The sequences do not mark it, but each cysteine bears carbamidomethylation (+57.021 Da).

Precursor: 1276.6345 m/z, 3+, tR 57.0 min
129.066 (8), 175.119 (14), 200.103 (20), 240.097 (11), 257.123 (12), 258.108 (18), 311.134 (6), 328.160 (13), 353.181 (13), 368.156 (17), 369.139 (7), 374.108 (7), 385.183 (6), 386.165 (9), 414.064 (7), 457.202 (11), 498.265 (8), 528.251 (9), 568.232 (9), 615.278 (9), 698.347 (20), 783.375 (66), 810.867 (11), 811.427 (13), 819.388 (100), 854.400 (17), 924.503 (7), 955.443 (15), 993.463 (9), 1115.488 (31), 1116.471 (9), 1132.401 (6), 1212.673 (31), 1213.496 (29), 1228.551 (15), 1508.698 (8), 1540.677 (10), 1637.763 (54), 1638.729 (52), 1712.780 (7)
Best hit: AQQEQLLLQKQLQQQQQQ[Deamidated]PPSQLCTAPASSHER
Estimated probability: 10%
Not ruled out: AQQEQLLLQKQLQ[Deamidated]QQQQQPPSQLCTAPASSHER, probability 10%; AQQEQLLLQKQLQQ[Deamidated]QQQQPPSQLCTAPASSHER, probability 10%; AQQEQLLLQKQLQQQ[Deamidated]QQQPPSQLCTAPASSHER, probability 10%
Precursor neutral mass: 3826.882 Da
Ion assignments (first sequence):
- y15++, 819.39
- y7, 783.38
- y15, 1637.76
- y10, 1115.49
- b2, 200.10
- b6, 698.35
- internal QE, 258.11
- internal QQE-H2O, 368.16
- y8, 854.40
- y11, 1228.55
- y9, 955.44
- y1, 175.12
- b3, 328.16
- b7, 811.43
- internal QQ, 257.12
- b4, 457.20
- internal QE-H2O, 240.10
- y15-NH3++, 810.87
- y5, 615.28
- internal QQE, 386.17
- y4, 528.25
- b5-NH3, 568.23
- internal QLQQ, 498.27
- b8, 924.50
- internal QQQ, 385.18
- b3-NH3, 311.13

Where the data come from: The sample was obtained from Homo sapiens. Sample details: clinical group: histologically normal; time: adult; material: B cells; extract: basic reversed-phase peptide fractionation; method: basic reversed-phase fractionation, LTQ Orbitrap Elite; fraction: 09. The peptides result from digestion with trypsin. The fragmentation method was HCD.